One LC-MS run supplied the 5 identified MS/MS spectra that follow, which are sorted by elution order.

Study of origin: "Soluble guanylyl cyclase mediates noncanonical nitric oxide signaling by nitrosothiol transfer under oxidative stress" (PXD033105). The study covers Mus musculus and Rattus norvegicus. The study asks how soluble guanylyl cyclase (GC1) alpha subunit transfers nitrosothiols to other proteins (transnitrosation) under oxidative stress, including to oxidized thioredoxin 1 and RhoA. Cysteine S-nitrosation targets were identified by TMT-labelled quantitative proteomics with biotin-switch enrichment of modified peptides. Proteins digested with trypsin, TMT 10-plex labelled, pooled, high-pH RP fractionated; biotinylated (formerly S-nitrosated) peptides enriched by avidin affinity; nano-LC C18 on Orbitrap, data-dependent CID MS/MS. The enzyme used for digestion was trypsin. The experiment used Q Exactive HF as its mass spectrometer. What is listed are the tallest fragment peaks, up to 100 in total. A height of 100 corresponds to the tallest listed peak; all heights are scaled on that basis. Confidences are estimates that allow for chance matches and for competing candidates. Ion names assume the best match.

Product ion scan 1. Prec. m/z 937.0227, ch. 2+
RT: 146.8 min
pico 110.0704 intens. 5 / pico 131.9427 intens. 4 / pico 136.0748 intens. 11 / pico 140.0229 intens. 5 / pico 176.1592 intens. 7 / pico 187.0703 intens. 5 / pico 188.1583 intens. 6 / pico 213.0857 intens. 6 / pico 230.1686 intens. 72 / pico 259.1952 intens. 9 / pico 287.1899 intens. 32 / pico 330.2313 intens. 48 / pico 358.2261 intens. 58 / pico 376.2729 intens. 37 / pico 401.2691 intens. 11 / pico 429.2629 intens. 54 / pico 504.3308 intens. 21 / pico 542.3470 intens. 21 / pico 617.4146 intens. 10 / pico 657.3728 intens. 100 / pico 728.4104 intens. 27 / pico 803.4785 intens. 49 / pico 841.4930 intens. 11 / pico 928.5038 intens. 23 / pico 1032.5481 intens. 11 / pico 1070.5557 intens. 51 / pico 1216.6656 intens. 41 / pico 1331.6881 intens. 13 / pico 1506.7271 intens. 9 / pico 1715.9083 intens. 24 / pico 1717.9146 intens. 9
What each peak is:
| m/z | ion |
|---|---|
| 376.27 | y1+ +K[+229.1629] |
| 504.33 | y2+ +Q |
| 617.41 | y3+ +L |
| 803.48 | y5+ +GE |
| 1032.55 | y7+ +ND |
| 1216.67 | y9+ +AL |
| 1331.69 | y10+ +D |
| 287.19 | b1+ +[+229.1629]-G |
| 358.23 | b2+ +A |
| 429.26 | b3+ +A |
| 542.35 | b4+ +I |
| 657.37 | b5+ +D |
| 728.41 | b6+ +A |
| 841.49 | b7+ +L |
| 1070.56 | b9+ +ND |
| 259.20 | a1+ |
| 330.23 | a2+ |
| 401.27 | a3+ |
| 928.50 | p-NH3++ |
| 187.07 | int(DA) |
| 230.17 | tag ion |
Peptide matches:
1. [+229.1629]-GAAIDALNDGELQK[+229.1629] [99%]
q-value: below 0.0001; Order taken from the database: N8-D9, G10-E11

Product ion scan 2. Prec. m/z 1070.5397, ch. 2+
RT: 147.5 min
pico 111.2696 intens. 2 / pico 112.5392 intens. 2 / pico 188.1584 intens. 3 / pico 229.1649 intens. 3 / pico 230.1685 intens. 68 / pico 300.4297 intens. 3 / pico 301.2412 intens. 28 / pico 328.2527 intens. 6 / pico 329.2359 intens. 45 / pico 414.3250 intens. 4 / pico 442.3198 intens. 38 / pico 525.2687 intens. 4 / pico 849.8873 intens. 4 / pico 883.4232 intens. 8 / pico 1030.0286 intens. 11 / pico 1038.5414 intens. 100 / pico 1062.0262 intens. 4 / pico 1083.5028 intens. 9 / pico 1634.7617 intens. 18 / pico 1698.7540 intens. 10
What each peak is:
| m/z | ion |
|---|---|
| 525.27 | y2+ +C[+45.9877]K[+229.1629] |
| 883.42 | y6+ |
| 1083.50 | y8+ +EA |
| 1698.75 | y14+ |
| 849.89 | y14++ |
| 329.24 | b1+ +[+229.1629]-V |
| 442.32 | b2+ +L |
| 1634.76 | y14-CH4SO+ |
| 301.24 | a1+ |
| 414.33 | a2+ |
| 1038.54 | p-CH4SO++ |
| 1062.03 | p-NH3++ |
| 230.17 | tag ion |
Peptide matches:
1. [+229.1629]-VLPM[+15.9949]NTGVEAGETAC[+45.9877]K[+229.1629] [90%]
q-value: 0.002; Order taken from the database: P3-V8, E9-A10, G11-A14, C15-K16

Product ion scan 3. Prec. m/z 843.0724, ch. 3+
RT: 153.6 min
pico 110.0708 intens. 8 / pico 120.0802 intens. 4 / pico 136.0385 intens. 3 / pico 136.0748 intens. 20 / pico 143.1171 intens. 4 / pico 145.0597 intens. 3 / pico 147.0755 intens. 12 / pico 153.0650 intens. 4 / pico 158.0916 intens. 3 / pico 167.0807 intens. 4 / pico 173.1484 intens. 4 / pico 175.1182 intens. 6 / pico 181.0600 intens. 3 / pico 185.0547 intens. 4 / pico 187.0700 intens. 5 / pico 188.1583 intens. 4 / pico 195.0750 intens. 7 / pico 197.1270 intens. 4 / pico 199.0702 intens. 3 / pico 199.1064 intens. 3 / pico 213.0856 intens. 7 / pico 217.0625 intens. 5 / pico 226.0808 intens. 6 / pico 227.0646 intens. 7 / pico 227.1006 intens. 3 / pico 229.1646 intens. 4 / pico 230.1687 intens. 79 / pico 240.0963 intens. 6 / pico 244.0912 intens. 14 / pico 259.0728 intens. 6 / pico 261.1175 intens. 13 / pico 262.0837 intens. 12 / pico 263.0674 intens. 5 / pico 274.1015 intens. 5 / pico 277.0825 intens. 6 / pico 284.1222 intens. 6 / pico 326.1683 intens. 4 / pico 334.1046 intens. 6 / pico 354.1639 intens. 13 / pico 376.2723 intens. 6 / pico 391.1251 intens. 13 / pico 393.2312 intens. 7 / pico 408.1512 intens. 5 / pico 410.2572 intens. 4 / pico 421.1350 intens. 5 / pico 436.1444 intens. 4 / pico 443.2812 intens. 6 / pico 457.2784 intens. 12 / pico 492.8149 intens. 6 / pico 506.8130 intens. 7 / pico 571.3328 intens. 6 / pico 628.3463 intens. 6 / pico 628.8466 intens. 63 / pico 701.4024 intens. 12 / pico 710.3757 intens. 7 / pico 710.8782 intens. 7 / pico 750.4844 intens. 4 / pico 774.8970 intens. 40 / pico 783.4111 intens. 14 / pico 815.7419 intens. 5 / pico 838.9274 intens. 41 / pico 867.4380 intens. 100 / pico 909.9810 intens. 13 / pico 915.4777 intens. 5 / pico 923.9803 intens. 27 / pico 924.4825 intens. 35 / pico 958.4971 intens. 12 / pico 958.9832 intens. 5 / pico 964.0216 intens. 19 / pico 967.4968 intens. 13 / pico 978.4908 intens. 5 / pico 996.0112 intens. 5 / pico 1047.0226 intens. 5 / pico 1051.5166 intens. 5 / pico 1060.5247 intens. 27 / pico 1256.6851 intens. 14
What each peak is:
| m/z | ion |
|---|---|
| 147.08 | y1+ +Q |
| 261.12 | y2+ +N |
| 408.15 | y3+ +M[+15.9949] |
| 393.23 | b1+ +[+229.1629]-Y |
| 750.48 | b2+ +K[+229.1629] |
| 457.28 | b3++ +Y |
| 506.81 | b4++ +V |
| 571.33 | b5++ +E |
| 1256.69 | b6+ +D |
| 628.85 | b6++ |
| 710.38 | b7++ +Y |
| 774.90 | b8++ +E |
| 838.93 | b9++ +Q |
| 867.44 | b10++ +G |
| 923.98 | b11++ +L |
| 967.50 | b12++ +S |
| 996.01 | b13++ +G |
| 1060.52 | b14++ +E |
| 244.09 | y2-NH3+ |
| 391.13 | y3-NH3+ |
| 958.50 | b12-H2O++ |
| 958.98 | b12-NH3++ |
| 1051.52 | b14-H2O++ |
| 145.06 | int(SG) |
| 187.07 | int(GE) |
| 259.07 | int(EM[+15.9949]-H2O) |
| 262.08 | int(M[+15.9949]N) |
| 274.10 | int(SGE) |
| 277.08 | int(EM[+15.9949]) |
| 334.10 | int(GEM[+15.9949]) |
| 421.14 | int(SGEM[+15.9949]) |
| 136.07 | immonium Y |
| 230.17 | tag ion |
| 710.88 | b7++ isotope |
| 924.48 | b11++ isotope |
Peptide matches:
1. [+229.1629]-YK[+229.1629]YVEDYEQGLSGEM[+15.9949]NQ [99%]
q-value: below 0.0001; Order taken from the database: none

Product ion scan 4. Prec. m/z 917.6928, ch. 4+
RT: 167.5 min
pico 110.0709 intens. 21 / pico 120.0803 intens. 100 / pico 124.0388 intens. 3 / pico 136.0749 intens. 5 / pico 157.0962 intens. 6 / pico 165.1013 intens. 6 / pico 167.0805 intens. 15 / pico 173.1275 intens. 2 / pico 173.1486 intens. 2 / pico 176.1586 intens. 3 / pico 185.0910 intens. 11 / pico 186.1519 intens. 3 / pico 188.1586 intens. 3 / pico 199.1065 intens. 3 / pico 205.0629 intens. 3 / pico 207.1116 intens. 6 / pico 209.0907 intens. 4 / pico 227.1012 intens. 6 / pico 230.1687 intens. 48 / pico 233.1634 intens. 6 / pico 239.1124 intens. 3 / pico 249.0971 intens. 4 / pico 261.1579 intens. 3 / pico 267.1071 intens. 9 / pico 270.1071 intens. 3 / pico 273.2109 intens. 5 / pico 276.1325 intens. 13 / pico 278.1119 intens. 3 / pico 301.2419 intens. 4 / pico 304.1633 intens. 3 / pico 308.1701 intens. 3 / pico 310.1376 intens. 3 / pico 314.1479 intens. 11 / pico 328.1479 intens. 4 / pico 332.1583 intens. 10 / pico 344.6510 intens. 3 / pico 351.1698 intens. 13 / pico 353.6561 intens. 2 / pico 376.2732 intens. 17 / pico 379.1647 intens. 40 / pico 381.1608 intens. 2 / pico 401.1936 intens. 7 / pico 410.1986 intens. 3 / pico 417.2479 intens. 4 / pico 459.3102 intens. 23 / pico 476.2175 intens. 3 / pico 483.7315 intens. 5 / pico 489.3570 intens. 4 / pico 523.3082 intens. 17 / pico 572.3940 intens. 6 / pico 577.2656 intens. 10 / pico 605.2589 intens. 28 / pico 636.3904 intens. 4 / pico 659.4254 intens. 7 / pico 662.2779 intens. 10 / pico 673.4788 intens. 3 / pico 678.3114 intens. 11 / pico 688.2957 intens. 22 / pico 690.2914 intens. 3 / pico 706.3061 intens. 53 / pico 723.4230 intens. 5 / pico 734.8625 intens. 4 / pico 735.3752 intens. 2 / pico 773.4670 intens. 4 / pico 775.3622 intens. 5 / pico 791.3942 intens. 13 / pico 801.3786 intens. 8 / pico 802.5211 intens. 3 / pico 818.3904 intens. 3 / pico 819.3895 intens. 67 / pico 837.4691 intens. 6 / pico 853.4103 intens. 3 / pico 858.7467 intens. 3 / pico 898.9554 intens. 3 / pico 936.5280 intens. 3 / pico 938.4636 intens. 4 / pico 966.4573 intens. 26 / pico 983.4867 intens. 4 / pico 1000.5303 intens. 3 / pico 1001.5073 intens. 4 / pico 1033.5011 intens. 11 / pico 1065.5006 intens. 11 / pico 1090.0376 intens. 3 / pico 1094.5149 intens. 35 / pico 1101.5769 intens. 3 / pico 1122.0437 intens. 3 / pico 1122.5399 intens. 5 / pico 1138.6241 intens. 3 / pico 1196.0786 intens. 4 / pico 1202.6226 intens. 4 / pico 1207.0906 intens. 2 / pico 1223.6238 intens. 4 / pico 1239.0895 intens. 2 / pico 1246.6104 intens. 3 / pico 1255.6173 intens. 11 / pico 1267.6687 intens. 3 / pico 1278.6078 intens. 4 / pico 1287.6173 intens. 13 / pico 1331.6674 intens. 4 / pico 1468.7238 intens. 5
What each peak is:
| m/z | ion |
|---|---|
| 376.27 | y1+ +K[+229.1629] |
| 523.31 | y2+ +M[+15.9949] |
| 636.39 | y3+ +I |
| 723.42 | y4+ +S |
| 837.47 | y5+ +N |
| 1000.53 | y6+ +Y |
| 1101.58 | y7+ +T |
| 1202.62 | y8+ +T |
| 1331.67 | y9+ +E |
| 1468.72 | y10+ +H |
| 734.86 | y10++ |
| 898.96 | y14++ |
| 1065.50 | y17++ +GM[+15.9949]E |
| 1122.04 | y18++ +I |
| 1239.09 | y20++ +SF |
| 1287.62 | y21++ +P |
| 858.75 | y21+++ |
| 379.16 | b1+ +[+229.1629]-C[+45.9877] |
| 476.22 | b2+ +P |
| 605.26 | b3+ +E |
| 706.31 | b4+ +T |
| 819.39 | b5+ +L |
| 966.46 | b6+ +F |
| 1094.51 | b7+ +Q |
| 1278.61 | b9+ +PS |
| 459.31 | y2-CH4SO+ |
| 572.39 | y3-CH4SO+ |
| 659.43 | y4-CH4SO+ |
| 773.47 | y5-CH4SO+ |
| 936.53 | y6-CH4SO+ |
| 1138.62 | y8-CH4SO+ |
| 1267.67 | y9-CH4SO+ |
| 1033.50 | y17-CH4SO++ |
| 1090.04 | y18-CH4SO++ |
| 1207.09 | y20-CH4SO++ |
| 1255.62 | y21-CH4SO++ |
| 688.30 | b4-H2O+ |
| 801.38 | b5-H2O+ |
| 351.17 | a1+ |
| 577.27 | a3+ |
| 678.31 | a4+ |
| 791.39 | a5+ |
| 938.46 | a6+ |
| 157.10 | int(PS-CO) |
| 167.08 | int(PS-H2O) |
| 185.09 | int(PS) |
| 199.11 | int(PE-CO) |
| 205.06 | int(GM[+15.9949]) |
| 209.09 | int(PE-H2O) |
| 227.10 | int(PE) |
| 233.16 | int(LF-CO) |
| 239.11 | int(HE-CO) |
| 249.10 | int(HE-H2O) |
| 261.16 | int(LF) |
| 267.11 | int(HE) |
| 276.13 | int(FQ) |
| 278.11 | int(YN) |
| 308.17 | int(GIH) |
| 310.14 | int(PET-H2O) |
| 314.15 | int(PSF-H2O) |
| 328.15 | int(PET) |
| 332.16 | int(PSF) |
| 110.07 | immonium H |
| 120.08 | immonium F |
| 136.07 | immonium Y |
| 230.17 | tag ion |
| 1122.54 | y18++ isotope |
Peptide matches:
1. [+229.1629]-C[+45.9877]PETLFQPSFIGM[+15.9949]ESAGIHETTYNSIM[+15.9949]K[+229.1629] [99%]
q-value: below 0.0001; Order taken from the database: G12-E14, S15-I18

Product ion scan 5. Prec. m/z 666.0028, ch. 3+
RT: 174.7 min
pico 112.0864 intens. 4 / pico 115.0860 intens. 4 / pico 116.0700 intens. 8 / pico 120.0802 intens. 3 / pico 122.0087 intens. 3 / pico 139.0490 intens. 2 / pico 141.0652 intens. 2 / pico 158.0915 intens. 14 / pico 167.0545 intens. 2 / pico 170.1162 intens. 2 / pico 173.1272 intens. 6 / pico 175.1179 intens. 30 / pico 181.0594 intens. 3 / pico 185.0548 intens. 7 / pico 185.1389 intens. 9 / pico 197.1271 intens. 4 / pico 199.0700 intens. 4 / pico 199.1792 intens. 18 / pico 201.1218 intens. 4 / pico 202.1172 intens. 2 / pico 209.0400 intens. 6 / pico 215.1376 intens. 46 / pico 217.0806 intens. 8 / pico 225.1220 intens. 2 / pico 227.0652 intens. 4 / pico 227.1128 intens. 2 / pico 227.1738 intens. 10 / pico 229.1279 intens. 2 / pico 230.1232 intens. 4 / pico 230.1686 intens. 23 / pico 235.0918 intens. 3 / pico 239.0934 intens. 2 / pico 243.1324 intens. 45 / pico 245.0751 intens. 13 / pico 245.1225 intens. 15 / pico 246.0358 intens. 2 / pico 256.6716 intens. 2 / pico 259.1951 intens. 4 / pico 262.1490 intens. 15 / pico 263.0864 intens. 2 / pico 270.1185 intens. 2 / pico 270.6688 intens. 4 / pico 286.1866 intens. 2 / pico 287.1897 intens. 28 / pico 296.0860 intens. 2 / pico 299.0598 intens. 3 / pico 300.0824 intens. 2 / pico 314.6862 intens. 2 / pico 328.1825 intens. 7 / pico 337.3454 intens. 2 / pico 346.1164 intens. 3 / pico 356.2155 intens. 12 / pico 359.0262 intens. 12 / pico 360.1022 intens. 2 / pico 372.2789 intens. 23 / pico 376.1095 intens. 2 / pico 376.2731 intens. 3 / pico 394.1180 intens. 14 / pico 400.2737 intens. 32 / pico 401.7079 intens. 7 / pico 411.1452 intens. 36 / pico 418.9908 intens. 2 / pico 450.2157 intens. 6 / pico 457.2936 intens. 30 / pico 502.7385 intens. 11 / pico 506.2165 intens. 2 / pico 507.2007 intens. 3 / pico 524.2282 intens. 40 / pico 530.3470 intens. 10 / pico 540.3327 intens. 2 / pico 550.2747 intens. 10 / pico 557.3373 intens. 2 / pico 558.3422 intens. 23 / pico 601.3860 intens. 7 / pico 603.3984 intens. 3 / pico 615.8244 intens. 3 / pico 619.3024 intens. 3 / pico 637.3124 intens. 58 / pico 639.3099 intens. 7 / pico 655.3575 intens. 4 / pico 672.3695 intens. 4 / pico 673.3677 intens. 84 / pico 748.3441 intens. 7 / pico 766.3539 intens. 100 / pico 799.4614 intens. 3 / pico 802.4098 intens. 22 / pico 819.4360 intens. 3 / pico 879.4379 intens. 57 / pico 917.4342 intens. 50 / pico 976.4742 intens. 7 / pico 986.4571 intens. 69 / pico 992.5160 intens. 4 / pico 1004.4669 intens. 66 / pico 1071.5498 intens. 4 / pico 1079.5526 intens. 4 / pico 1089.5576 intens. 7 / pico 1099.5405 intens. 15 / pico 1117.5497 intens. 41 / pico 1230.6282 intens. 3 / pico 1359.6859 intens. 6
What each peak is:
| m/z | ion |
|---|---|
| 175.12 | y1+ +R |
| 262.15 | y2+ +S |
| 411.15 | y3+ +C[+45.9877] |
| 524.23 | y4+ +I |
| 637.31 | y5+ +I |
| 766.35 | y6+ +E |
| 879.44 | y7+ +I |
| 992.52 | y8+ +L |
| 1079.55 | y9+ +S |
| 287.19 | b1+ +[+229.1629]-G |
| 400.27 | b2+ +L |
| 457.29 | b3+ +G |
| 558.34 | b4+ +T |
| 673.37 | b5+ +D |
| 802.41 | b6+ +E |
| 917.43 | b7+ +D |
| 1004.47 | b8+ +S |
| 1117.55 | b9+ +L |
| 1230.63 | b10+ +I |
| 1359.69 | b11+ +E |
| 158.09 | y1-NH3+ |
| 245.12 | y2-NH3+ |
| 394.12 | y3-NH3+ |
| 506.22 | y4-H2O+ |
| 507.20 | y4-NH3+ |
| 619.30 | y5-H2O+ |
| 748.34 | y6-H2O+ |
| 540.33 | b4-H2O+ |
| 655.36 | b5-H2O+ |
| 986.46 | b8-H2O+ |
| 1099.54 | b9-H2O+ |
| 259.20 | a1+ |
| 372.28 | a2+ |
| 530.35 | a4+ |
| 976.47 | a8+ |
| 1089.56 | a9+ |
| 173.13 | int(SL-CO) |
| 199.07 | int(TD-H2O) |
| 199.18 | int(LI-CO) |
| 201.12 | int(SL) |
| 215.14 | int(IE-CO) |
| 217.08 | int(TD) |
| 225.12 | int(IE-H2O) |
| 227.07 | int(DE-H2O) |
| 227.17 | int(LI) |
| 235.09 | int(IC[+45.9877]-CO) |
| 243.13 | int(IE) |
| 245.08 | int(DE) |
| 263.09 | int(IC[+45.9877]) |
| 356.22 | int(LIE) |
| 360.10 | int(DED) |
| 112.09 | immonium R-NH3 |
| 230.17 | tag ion |
Peptide matches:
1. [+229.1629]-GLGTDEDSLIEIIC[+45.9877]SR [99%]
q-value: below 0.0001; Order taken from the database: none